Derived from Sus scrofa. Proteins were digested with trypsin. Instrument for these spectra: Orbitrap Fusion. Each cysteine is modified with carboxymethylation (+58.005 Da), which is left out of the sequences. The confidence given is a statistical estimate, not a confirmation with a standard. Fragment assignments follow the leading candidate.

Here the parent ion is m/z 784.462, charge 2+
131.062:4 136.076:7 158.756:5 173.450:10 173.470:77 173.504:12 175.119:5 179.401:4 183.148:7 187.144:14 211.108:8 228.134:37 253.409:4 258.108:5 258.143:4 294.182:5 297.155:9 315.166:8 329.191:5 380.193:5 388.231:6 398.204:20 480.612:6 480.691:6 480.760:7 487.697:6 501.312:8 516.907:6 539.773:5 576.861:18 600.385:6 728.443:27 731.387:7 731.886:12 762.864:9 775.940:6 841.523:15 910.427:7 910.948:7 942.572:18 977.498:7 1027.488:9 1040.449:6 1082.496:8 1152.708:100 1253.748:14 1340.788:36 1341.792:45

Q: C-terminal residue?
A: Arginine, written R.

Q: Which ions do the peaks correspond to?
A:
| m/z | ion |
|---|---|
| 175.119 | y1 |
| 388.231 | y3 |
| 501.312 | y4 |
| 600.385 | y5 |
| 728.443 | y6 |
| 841.523 | y7 |
| 942.572 | y8 |
| 1152.708 | y10 |
| 576.861 | y10++ |
| 1253.748 | y11 |
| 1340.788 | y12 |
| 228.134 | b2 |
| 315.166 | b3 |
| 211.108 | b2-NH3 |
| 297.155 | b3-H2O |
| 398.204 | b4-H2O |
| 775.940 | precursor-NH3++ |
| 1341.792 | y12 iso1 |

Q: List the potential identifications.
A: VQSTPLTIQVINVR
Match confidence: 99%
Lower-ranked matches: nothing close

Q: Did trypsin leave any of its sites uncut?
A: Zero.

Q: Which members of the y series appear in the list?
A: y1, y3, y4, y5, y6, y7, y8, y10, y11 and y12.